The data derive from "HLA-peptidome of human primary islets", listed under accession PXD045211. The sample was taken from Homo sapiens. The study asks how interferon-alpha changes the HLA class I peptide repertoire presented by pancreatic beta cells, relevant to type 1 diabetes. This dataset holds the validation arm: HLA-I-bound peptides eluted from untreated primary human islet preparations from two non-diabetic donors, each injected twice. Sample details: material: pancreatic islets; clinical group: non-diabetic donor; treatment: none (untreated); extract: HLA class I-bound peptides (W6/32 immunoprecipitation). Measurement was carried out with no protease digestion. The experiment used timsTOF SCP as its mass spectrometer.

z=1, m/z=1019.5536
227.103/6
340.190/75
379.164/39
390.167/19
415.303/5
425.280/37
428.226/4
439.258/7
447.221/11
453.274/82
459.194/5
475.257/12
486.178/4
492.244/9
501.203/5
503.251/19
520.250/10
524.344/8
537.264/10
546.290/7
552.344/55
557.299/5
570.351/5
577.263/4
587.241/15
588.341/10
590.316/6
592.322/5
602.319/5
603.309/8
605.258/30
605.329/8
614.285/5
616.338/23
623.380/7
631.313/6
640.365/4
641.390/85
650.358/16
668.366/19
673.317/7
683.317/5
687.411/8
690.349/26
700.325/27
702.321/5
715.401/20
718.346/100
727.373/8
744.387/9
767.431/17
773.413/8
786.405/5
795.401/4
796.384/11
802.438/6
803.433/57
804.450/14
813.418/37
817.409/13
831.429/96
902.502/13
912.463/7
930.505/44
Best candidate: SQYPELLVA
Match probability: 0.99
Modified residues: none
Share of listed intensity explained: 69%
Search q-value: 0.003
Protein match: Cytoplasmic dynein 1 intermediate chain 2 (DYNC1I2, Q13409)
Residues: 289-297
Residues whose order the peaks leave open: S1-Q2, P4-E5
What each peak is:
  718.346 b6
  831.429 b7
  641.390 y6
  453.274 internal PELL
  340.190 internal PEL
  803.433 a7
  552.344 internal PELLV
  930.505 b8
  379.164 b3
  813.418 b7-H2O
  605.258 b5
  700.325 b6-H2O
  690.349 a6
  503.251 internal YPEL
  390.167 internal YPE
  587.241 b5-H2O
  804.450 y7
  902.502 a8
  623.380 y6-H2O
  227.103 internal PE
  459.194 b4-NH3
  577.263 a5